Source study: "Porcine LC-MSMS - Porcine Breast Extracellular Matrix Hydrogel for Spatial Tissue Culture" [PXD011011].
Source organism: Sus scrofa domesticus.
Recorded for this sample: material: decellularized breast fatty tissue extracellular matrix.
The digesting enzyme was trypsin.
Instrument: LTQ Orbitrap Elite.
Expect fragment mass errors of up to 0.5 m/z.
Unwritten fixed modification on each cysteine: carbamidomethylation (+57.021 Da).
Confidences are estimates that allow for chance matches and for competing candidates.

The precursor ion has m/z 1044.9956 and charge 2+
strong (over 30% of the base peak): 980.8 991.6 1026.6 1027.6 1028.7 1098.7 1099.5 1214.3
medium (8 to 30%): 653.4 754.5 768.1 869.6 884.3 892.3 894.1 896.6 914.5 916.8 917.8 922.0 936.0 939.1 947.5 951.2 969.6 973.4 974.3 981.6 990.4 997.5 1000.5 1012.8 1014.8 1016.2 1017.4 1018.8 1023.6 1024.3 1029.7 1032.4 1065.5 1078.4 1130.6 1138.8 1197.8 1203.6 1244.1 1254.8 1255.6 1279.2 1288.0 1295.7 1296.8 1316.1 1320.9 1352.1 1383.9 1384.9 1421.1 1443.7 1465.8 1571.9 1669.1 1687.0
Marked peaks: 653.4 = y5, 754.5 = y6 +T, 869.6 = y7 +D, 997.5 = y8 +Q, 1098.7 = y9 +T, 1197.8 = y10 +V, 1254.8 = y11 +G, 1383.9 = y12 +E, 1571.9 = y14 +TS, 1687.0 = y15 +D, 991.6 = b10, 1203.6 = b12-NH3, 1099.5 = y9 iso1, 1255.6 = y11 iso1, 1384.9 = y12 iso1
Interpretation: AFALDTSEGVTQDTFSLMR
Certainty: 0.99
Precursor error: -3.2 ppm
Matched intensity: 30%
Bond coverage: 10 of 18
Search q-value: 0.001
Precursor neutral mass: 2087.977 Da
Cleavage: one end was not made by the enzyme
Order not fixed by the main ion series: A1-L4, T6-S7, F15-R19